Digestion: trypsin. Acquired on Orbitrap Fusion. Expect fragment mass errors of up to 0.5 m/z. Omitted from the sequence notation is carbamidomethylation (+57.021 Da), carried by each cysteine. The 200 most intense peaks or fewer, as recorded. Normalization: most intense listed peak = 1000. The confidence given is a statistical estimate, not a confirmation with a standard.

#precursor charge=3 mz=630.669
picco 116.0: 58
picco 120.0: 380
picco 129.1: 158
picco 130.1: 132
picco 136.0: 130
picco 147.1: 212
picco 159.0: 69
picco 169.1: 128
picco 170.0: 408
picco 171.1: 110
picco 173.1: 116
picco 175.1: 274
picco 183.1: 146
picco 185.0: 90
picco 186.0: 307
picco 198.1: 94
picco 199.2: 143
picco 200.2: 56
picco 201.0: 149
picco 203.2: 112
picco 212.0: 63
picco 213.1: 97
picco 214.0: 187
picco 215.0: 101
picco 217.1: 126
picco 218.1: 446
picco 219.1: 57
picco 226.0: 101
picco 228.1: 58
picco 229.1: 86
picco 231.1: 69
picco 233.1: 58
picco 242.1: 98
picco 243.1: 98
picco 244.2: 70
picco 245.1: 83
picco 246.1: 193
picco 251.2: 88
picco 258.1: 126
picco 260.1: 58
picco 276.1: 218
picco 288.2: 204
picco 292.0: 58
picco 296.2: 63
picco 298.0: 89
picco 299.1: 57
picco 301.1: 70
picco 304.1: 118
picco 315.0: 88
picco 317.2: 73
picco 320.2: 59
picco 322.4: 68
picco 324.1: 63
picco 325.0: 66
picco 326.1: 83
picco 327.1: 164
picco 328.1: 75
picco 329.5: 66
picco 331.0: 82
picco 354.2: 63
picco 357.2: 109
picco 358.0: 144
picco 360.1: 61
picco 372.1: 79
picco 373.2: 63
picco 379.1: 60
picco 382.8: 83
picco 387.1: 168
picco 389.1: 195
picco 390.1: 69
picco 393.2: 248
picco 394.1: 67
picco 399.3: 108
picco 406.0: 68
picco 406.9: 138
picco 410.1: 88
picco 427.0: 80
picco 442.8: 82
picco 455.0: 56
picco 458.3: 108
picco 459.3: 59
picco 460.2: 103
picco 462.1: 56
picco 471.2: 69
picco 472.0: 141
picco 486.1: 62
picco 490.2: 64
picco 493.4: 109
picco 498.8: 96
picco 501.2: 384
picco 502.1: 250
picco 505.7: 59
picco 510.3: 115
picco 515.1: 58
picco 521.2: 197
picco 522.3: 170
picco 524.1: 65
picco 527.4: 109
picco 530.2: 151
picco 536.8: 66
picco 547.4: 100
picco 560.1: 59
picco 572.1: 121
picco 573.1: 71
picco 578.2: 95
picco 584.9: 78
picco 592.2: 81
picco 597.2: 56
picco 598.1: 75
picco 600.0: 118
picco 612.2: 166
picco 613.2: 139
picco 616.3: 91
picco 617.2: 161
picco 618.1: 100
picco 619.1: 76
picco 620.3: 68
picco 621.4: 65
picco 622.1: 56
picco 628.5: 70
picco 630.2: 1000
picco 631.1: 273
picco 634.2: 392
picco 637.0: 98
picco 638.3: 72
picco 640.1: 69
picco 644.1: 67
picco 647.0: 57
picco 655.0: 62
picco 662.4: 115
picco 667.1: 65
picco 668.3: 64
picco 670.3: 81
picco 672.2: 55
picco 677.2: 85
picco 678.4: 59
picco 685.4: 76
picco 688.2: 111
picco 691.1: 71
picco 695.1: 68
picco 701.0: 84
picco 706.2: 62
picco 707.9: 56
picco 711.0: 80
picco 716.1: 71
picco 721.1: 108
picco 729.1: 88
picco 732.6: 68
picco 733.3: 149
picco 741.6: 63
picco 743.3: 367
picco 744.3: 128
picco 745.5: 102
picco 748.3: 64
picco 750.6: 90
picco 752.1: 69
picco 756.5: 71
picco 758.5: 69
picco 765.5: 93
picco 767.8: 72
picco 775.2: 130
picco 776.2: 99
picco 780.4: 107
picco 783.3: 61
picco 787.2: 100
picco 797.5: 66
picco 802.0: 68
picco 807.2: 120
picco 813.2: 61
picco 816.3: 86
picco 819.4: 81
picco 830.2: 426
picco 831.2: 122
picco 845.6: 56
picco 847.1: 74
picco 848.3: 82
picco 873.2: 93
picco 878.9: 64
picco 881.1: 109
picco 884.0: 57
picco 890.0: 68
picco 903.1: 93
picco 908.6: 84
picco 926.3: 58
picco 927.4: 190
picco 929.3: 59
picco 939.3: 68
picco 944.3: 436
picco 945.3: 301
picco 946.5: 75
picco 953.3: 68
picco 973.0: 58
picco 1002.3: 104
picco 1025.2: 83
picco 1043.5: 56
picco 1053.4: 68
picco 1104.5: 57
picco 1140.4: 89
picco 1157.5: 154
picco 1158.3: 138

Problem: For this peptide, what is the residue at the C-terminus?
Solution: Residue: arginine (R).

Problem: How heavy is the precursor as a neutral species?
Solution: 1888.985 Da; that is (m/z − 1.00728) times 3.

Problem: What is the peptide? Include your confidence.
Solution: NMFQLVNVNSLENVIR (confidence 0.99)

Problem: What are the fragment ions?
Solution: 218.1 a2+ | 944.3 y8+ | 830.2 y7+ | 634.2 b5+ | 501.2 y4+ | 120.0 immonium F | 743.3 y6+ | 945.3 y8+ isotope | 175.1 y1+ | 393.2 b3+ | 288.2 y2+ | 521.2 b4+ | 246.1 b2+ | 387.1 y3+ | 1157.5 y10+ | 733.3 b6+ | 1158.3 y10+ isotope | 744.3 y6+ isotope | 831.2 y7+ isotope | 685.4 y12++ | 802.0 b14++ | 394.1 b3+ isotope | 1043.5 y9+

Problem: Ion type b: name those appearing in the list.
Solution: b2, b3, b4, b5, b6 and b14.

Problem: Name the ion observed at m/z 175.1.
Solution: Peak at m/z 175.1, assigned y1+: the last residue (R), charge 1+.